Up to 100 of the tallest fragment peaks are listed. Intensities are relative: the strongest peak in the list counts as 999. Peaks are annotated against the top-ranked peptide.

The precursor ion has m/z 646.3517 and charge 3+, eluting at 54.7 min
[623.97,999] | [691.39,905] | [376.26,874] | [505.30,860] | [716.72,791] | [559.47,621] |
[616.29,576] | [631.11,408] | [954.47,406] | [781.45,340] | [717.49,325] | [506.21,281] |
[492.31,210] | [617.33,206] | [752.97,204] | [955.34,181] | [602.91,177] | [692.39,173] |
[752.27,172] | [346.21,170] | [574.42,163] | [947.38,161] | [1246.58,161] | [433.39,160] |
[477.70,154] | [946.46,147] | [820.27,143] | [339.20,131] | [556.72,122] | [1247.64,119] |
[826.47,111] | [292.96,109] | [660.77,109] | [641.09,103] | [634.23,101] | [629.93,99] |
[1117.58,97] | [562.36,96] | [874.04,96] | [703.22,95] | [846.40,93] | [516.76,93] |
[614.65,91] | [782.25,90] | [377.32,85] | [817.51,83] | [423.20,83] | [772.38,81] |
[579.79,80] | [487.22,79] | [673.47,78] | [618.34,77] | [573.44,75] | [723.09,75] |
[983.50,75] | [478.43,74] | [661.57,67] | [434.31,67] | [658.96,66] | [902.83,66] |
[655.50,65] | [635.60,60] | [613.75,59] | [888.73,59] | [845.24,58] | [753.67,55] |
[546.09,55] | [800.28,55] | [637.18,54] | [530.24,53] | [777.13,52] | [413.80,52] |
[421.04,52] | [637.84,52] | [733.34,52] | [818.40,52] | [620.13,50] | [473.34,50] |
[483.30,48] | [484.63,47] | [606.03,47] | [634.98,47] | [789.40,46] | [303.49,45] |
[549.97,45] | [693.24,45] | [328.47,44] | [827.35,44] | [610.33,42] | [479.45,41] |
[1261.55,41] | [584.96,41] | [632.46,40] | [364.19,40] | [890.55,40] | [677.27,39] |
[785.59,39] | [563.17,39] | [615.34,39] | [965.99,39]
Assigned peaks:
mz,ion
346.21,y3++
376.26,y1
377.32,y1 iso1
413.80,b6++
477.70,b7++
492.31,y5++
505.30,y2
506.21,y2 iso1
556.72,y6++
559.47,b8++
616.29,b4
617.33,b4 iso1
623.97,b9++
691.39,y3
692.39,y3 iso1
716.72,b10++
772.38,b11-H2O++
781.45,b11++
820.27,y4
826.47,b6
827.35,b6 iso1
954.47,b7
955.34,b7 iso1
983.50,y5
1117.58,b8
1246.58,b9
1247.64,b9 iso1
Potential peptides: {"[+229.1629]-EGSLPLQYEWQ[+0.9840]K[+229.1629]": "very high"}
Modified residues: a TMT 6/10/11-plex tag on the N-terminus, deamidation on Q11 and a TMT 6/10/11-plex tag on K12; Chemical formula: C84[13C]8H139N17[15N]2O26; Calculated monoisotopic mass: 1936.0348 Da; Precursor error: -0.8 ppm; Explained intensity: 59%; Bonds covered: 7 of 11; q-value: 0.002; Protein match: Coxsackievirus and adenovirus receptor (CXADR, P78310); Protein's organism: Homo sapiens; Residues the ladder does not order: E1-L4, P5-L6

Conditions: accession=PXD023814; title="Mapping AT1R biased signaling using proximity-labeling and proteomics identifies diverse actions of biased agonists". The sample material stems from Homo sapiens. Recorded for this sample: material: cells (streptavidin-enriched proximity-labeled proteins); genotype: doxycycline-inducible AT1R-APEX overexpression; extract: biotin-streptavidin enrichment; method: TMT multiplexed labeling, Orbitrap. Peptides were generated by digestion with trypsin. Precursor fragmentation: CID. Fragment m/z values are accurate only to about 0.5.